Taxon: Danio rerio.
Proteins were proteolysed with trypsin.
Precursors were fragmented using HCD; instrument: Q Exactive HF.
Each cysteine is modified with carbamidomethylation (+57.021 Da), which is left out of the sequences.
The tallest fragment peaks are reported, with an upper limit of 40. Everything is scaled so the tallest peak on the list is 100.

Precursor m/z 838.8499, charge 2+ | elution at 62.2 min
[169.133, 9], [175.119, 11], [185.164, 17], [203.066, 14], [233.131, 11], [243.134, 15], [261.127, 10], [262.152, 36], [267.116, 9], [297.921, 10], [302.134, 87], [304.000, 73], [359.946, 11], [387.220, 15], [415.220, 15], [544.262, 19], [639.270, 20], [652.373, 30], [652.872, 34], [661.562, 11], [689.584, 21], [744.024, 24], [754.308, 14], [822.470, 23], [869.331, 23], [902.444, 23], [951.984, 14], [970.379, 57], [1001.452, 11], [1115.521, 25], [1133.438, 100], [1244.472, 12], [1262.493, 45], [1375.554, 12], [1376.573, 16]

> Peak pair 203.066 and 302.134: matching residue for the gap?
It works out to 99.068, which fits valine (V) (residue mass 99.068).

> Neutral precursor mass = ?
By the relation M = (m/z − 1.00728) × 2, M is 1675.685 Da.

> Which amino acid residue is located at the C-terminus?
Arginine, R.

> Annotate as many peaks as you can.
| m/z | ion |
|---|---|
| 175.119 | y1 |
| 262.152 | y2 |
| 639.270 | y5 |
| 754.308 | y6 |
| 869.331 | y7 |
| 970.379 | y8 |
| 1133.438 | y9 |
| 1262.493 | y10 |
| 1375.554 | y11 |
| 203.066 | b2 |
| 302.134 | b3 |
| 415.220 | b4 |
| 544.262 | b5 |
| 1244.472 | y10-H2O |
| 243.134 | LE internal |

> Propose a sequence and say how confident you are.
#1 SDVLEYTDDDFDSR (99%)